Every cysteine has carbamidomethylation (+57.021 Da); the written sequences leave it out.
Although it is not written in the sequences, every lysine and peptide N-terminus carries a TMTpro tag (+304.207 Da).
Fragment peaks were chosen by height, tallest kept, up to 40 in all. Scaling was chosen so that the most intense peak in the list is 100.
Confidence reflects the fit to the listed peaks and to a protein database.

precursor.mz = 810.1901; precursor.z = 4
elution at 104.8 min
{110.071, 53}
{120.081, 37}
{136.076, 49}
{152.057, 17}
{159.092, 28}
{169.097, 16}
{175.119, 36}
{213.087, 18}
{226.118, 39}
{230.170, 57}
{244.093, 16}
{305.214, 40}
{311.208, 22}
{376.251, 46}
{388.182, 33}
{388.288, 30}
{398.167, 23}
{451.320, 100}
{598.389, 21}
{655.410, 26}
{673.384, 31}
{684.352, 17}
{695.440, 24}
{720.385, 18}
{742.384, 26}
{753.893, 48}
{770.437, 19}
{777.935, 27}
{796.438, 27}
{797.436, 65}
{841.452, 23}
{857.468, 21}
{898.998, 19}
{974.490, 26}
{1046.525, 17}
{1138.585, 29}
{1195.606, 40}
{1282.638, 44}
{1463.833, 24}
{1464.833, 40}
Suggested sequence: ATQDSDTVKLEVDQELSN(deam)GFK
ID confidence: strong
Molecular formula: C122[13C]21H232N28[15N]6O49; Share of listed intensity explained: 29%; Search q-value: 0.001; Taxon: Homo sapiens; Observed mass: 3236.731 Da; Stretches of unproven order: T2-D4, S5-K9, L10-E11, V12-L16
Peak labels:
y1: 451.320
b1: 376.251
cleaved tag: 305.214
imm(F): 120.081
b9(2+): 777.935
y3: 655.410
y5: 857.468
y2: 598.389
y4: 770.437
b11(2+): 898.998
b4: 720.385

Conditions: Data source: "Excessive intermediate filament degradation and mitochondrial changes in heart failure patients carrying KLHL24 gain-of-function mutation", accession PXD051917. Sample from Homo sapiens. Enzyme used for proteolysis: trypsin. The mass spectrometer used was Orbitrap Exploris 480, with HCD as the fragmentation method.